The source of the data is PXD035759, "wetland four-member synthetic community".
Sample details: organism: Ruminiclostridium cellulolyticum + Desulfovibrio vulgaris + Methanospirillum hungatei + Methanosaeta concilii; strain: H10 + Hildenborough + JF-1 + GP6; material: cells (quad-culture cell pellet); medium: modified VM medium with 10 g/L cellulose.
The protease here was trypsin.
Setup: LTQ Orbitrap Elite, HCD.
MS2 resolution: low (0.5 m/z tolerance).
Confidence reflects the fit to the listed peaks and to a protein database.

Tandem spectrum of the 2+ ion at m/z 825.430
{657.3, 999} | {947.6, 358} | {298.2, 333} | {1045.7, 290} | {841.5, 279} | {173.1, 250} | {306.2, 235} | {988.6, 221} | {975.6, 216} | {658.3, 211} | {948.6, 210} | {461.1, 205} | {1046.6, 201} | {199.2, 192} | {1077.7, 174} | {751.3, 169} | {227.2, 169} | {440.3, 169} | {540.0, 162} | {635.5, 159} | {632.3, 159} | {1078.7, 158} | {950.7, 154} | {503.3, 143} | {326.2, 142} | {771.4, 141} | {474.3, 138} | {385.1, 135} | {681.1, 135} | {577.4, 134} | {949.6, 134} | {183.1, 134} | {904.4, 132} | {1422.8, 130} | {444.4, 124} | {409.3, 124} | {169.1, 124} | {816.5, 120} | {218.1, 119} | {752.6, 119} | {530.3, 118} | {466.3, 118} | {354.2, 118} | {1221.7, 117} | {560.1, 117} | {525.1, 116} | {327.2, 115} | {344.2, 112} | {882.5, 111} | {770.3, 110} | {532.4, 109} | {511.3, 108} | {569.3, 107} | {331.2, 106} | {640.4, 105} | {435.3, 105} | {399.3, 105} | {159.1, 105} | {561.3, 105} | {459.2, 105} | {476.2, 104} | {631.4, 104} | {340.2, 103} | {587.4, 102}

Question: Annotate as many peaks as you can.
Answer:
218.1 → y(2)
461.1 → y(4)
560.1 → y(5)
657.3 → y(6)
770.3 → y(7)
841.5 → y(8)
988.6 → y(9)
1045.7 → y(10)
159.1 → b(2)
306.2 → b(3)
435.3 → b(4)
640.4 → y(6)-NH3
474.3 → b(5)-H2O
587.4 → b(6)-H2O
975.6 → b(10)-H2O
577.4 → a(6)
816.5 → precursor-H2O(2+)
658.3 → y(6) M+1
1046.6 → y(10) M+1

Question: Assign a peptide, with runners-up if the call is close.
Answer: TGFEGLGFAIPVNEAK
Conf.: very strong
Alternative assignments: nothing close

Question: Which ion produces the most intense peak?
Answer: The annotation at m/z 657.3 is y(6), which stands for the last 6 residues (PVNEAK), charge 1+.